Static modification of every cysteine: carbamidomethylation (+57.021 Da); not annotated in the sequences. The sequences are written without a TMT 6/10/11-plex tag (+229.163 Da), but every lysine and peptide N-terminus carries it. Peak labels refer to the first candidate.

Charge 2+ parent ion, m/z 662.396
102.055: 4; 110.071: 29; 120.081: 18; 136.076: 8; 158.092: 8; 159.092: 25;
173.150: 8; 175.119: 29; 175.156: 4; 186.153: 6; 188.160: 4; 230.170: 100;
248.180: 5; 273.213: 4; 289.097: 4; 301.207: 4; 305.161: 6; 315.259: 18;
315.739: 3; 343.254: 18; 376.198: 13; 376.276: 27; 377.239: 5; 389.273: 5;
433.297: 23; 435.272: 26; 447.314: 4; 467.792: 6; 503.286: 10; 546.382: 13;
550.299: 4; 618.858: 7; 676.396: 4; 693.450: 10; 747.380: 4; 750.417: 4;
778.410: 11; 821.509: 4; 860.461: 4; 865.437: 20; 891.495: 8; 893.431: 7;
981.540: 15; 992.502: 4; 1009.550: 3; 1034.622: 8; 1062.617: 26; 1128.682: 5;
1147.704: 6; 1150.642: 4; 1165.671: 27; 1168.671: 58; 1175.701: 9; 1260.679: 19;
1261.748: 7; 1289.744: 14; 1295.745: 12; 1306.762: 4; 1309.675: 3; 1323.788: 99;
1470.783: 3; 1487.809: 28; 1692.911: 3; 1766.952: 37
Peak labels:
376.276  y1 +K
433.297  y2 +G
546.382  y3 +L
693.450  y4 +F
821.509  y5 +Q
981.540  y6 +C
343.254  b1 +I
503.286  b2 +C
778.410  b4 +QF
891.495  b5 +L
315.259  a1
750.417  a4
1323.788  precursor
120.081  Imm-F
230.170  cleaved tag
Peptide candidates:
* ICQFLGK	99%
Formula: C55[13C]8H104N12[15N]2O14S; Calculated monoisotopic mass: 1322.7786 Da; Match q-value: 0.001; Protein: Sulfotransferase 2A1 (SULT2A1, Q06520); Order taken from the database: none

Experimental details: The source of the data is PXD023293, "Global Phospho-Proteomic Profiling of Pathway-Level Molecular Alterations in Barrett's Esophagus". organism=Homo sapiens. Experimental condition: material: esophageal biopsy; multiplexed: Barrett's esophagus, paired adjacent normal and non-Barrett's control biopsies. Digested with trypsin. Acquisition was done on Q Exactive HF-X. Fragment peaks have been charge-reduced to 1+ wherever their charge could be determined.